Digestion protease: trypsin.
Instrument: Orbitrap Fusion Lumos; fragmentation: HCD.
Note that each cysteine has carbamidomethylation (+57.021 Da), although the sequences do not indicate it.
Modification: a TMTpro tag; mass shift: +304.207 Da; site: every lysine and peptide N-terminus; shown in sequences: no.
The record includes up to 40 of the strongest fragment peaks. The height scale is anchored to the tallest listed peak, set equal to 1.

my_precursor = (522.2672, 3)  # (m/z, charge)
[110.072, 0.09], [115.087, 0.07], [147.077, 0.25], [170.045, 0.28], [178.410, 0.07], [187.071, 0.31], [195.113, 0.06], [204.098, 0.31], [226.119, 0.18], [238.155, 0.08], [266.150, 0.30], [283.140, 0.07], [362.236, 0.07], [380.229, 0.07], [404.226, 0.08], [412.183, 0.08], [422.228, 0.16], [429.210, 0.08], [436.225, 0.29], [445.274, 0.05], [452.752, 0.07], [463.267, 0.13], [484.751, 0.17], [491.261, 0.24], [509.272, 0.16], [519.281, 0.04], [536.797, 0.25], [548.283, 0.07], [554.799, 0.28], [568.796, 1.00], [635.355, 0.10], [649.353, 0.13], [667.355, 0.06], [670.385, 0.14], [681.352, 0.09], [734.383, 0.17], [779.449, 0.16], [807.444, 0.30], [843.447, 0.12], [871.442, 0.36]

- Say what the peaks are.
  {"147.077": "y1 +Q", "204.098": "y2 +G", "429.210": "y4 +PQ", "362.236": "b1 +G", "509.272": "b2 +M[Oxidation]", "734.383": "b4 +PQ", "871.442": "b5 +H", "436.225": "b5^2", "484.751": "b6^2 +P", "568.796": "b8^2 +PA", "681.352": "b10^2 +PQ", "187.071": "y2-NH3", "412.183": "y4-NH3", "445.274": "b2-CH4SO", "491.261": "b2-H2O", "670.385": "b4-CH4SO", "807.444": "b5-CH4SO", "843.447": "a5", "195.113": "int PP", "226.119": "int PQ", "266.150": "int PPA", "283.140": "int PQG", "548.283": "int PPAPQG", "110.072": "imm H"}

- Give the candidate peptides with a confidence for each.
  GM[Oxidation]PQHPPAPQGQ
Posterior probability: 99%

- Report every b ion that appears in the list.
  b1, b2, b4, b5, b6, b8 and b10.

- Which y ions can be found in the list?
  y1, y2 and y4.

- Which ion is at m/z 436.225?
  For m/z 436.225, the assignment is b5^2: the first 5 residues (GMPQH), charge 2+.

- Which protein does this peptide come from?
  Far upstream element-binding protein 1 (FUBP1, Q96AE4), residues 633 to 644.